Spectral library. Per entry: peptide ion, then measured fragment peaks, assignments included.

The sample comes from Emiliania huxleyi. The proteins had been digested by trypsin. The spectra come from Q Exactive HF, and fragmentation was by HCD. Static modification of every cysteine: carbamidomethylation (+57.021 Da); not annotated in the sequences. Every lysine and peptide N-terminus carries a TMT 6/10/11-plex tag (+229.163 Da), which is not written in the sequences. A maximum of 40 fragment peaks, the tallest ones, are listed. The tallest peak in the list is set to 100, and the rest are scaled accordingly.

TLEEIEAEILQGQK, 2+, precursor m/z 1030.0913
<peaks>
1. 120.08 7%
2. 136.08 5%
3. 173.15 12%
4. 176.16 9%
5. 186.15 9%
6. 188.16 11%
7. 230.17 100% (whole tag)
8. 243.13 5% (int. LE)
9. 248.18 7%
10. 287.19 15%
11. 303.22 12% (a1)
12. 313.21 5%
13. 331.22 34% (b1)
14. 360.24 4%
15. 376.28 32% (y1)
16. 388.24 9%
17. 416.31 8% (a2)
18. 426.29 5% (b2-H2O)
19. 433.30 6%
20. 444.30 13% (b2)
21. 459.31 6%
22. 487.31 13% (y2-NH3)
23. 504.33 6% (y2)
24. 545.35 8% (a3)
25. 561.36 25% (y3)
26. 573.35 24% (b3)
27. 577.35 4%
28. 586.38 5%
29. 672.39 6% (y4-NH3)
30. 674.39 10% (a4)
31. 689.41 7% (y4)
32. 701.40 14%
33. 702.39 26% (b4)
34. 802.50 8% (y5)
35. 815.47 9% (b5)
36. 929.52 6%
37. 944.51 12% (b6)
38. 1015.55 7% (b7)
39. 1144.59 7% (b8)
40. 1404.30 7%
</peaks>
P(correct): 99%

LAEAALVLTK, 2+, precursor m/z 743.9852
<peaks>
1. 110.07 4%
2. 120.08 17%
3. 136.08 16%
4. 158.09 3%
5. 159.09 5%
6. 169.10 3%
7. 173.15 6%
8. 175.12 8%
9. 176.16 4%
10. 183.15 3%
11. 186.15 6%
12. 188.16 7%
13. 197.13 3%
14. 211.11 6%
15. 229.17 4%
16. 230.17 100% (whole tag)
17. 248.18 12%
18. 273.21 3%
19. 301.21 5%
20. 315.26 16% (a1)
21. 343.25 24% (b1)
22. 376.28 37% (y1)
23. 414.29 13% (b2)
24. 433.30 4%
25. 447.31 3%
26. 477.32 12% (y2)
27. 489.36 5%
28. 515.34 3% (a3)
29. 543.33 17% (b3)
30. 559.33 5%
31. 590.41 12% (y3)
32. 601.36 3%
33. 614.37 15% (b4)
34. 672.41 5%
35. 685.41 17% (b5)
36. 689.48 5% (y4)
37. 798.49 10% (b6)
38. 802.56 3% (y5)
39. 873.60 3% (y6)
40. 897.56 6% (b7)
</peaks>
P(correct): 99%

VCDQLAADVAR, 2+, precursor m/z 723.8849
<peaks>
1. 112.09 4% (R-NH3 immonium)
2. 115.09 4%
3. 116.07 4%
4. 120.08 3%
5. 136.08 4%
6. 158.09 11% (y1-NH3)
7. 173.15 8%
8. 175.12 32% (y1)
9. 176.16 6%
10. 186.15 9%
11. 188.16 9%
12. 229.13 5% (y2-NH3)
13. 229.17 4%
14. 230.17 100% (whole tag)
15. 246.16 3% (y2)
16. 248.18 8%
17. 258.11 3% (int. AAD)
18. 301.24 10% (a1)
19. 315.26 10%
20. 329.24 9% (b1)
21. 331.22 4%
22. 343.25 14%
23. 344.21 4%
24. 345.22 27% (y3)
25. 359.21 6%
26. 376.28 13%
27. 423.22 3%
28. 456.34 5%
29. 472.30 3%
30. 489.27 5% (b2)
31. 491.28 3%
32. 557.39 3%
33. 600.36 3%
34. 604.30 17% (b3)
35. 628.42 3%
36. 732.35 9% (b4)
37. 843.47 5% (y8)
38. 845.44 4% (b5)
39. 916.48 3% (b6)
40. 1102.54 5% (b8)
</peaks>
P(correct): 99%

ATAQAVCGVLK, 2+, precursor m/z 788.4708
<peaks>
1. 158.09 4%
2. 173.15 9%
3. 175.12 9%
4. 176.16 6%
5. 186.15 8%
6. 188.16 12%
7. 229.17 3%
8. 230.17 100% (whole tag)
9. 247.20 4%
10. 248.18 8%
11. 262.15 3%
12. 273.21 20% (a1)
13. 287.19 8%
14. 301.21 36% (b1)
15. 315.26 4%
16. 317.20 3%
17. 343.25 4%
18. 358.23 9%
19. 358.27 5% (y1-H2O)
20. 376.28 20% (y1)
21. 386.26 4%
22. 386.30 6%
23. 388.24 3%
24. 402.26 11% (b2)
25. 414.29 18%
26. 473.29 5% (b3)
27. 473.33 11%
28. 489.36 8% (y2)
29. 501.32 5%
30. 558.31 18%
31. 561.36 13%
32. 600.39 5%
33. 601.35 11% (b4)
34. 645.45 4% (y4)
35. 657.38 3%
36. 660.43 6%
37. 672.39 9% (b5)
38. 717.45 8%
39. 771.46 4% (b6)
40. 805.48 4% (y5)
</peaks>
P(correct): 99%